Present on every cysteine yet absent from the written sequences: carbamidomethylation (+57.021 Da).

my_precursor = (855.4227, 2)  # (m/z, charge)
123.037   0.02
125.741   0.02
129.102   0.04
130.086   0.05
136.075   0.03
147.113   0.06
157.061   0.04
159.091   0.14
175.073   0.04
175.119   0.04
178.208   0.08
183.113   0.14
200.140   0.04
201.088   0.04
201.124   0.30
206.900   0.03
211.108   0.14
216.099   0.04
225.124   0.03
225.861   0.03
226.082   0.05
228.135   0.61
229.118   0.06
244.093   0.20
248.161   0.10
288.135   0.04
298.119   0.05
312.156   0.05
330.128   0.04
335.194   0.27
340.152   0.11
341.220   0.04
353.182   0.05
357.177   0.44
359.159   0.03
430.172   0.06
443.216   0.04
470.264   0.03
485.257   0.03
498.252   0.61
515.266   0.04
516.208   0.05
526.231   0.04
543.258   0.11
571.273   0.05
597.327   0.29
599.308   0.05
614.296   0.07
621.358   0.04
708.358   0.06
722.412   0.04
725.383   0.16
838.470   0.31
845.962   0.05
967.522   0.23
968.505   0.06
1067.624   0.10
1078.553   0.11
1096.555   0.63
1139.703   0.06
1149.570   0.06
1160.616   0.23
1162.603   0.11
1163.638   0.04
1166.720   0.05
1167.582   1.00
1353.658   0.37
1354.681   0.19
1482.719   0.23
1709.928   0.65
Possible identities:
1. LNEWAEELQVYSTK, probability 99%
Mass error: +0.0 ppm
Explained intensity: 71%
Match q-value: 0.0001
Source protein: Ras-related protein Rab-18A (LOC113496589, A0A7E5VTR7)
Protein positions: 100-113
Species: Trichoplusia ni
Annotation: {"y1": 147.113, "y2": 248.161, "y3": 335.194, "y4": 498.252, "y5": 597.327, "y6": 725.383, "y7": 838.470, "y8": 967.522, "y9": 1096.555, "y10": 1167.582, "y11": 1353.658, "y12": 1482.719, "b2": 228.135, "b3": 357.177, "b4": 543.258, "b5": 614.296, "y1-H2O": 129.102, "y1-NH3": 130.086, "y6-NH3": 708.358, "y9-H2O": 1078.553, "y10-H2O": 1149.570, "b2-NH3": 211.108, "b3-NH3": 340.152, "b4-NH3": 526.231, "a2": 200.140, "a4": 515.266, "internal-AE": 201.088, "internal-NE-CO": 216.099, "internal-NE-H2O": 226.082, "internal-NE": 244.093, "internal-AEE": 330.128, "internal-LQV": 341.220, "internal-NEW": 430.172, "internal-AEEL": 443.216, "internal-ELQV": 470.264, "internal-EWAE": 516.208, "imm(Y)": 136.075, "imm(W)": 159.091}

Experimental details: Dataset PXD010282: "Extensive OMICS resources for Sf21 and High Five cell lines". Species in the dataset: Spodoptera frugiperda and Trichoplusia ni. Conditions of this sample: strain: High Five; material: cells; extract: tryptic peptides, high pH reversed-phase prefractionated; method: MaxQuant Andromeda peak list, HCD FTMS. Enzyme: trypsin. Charge deconvolution was applied to those fragments whose charge was readable.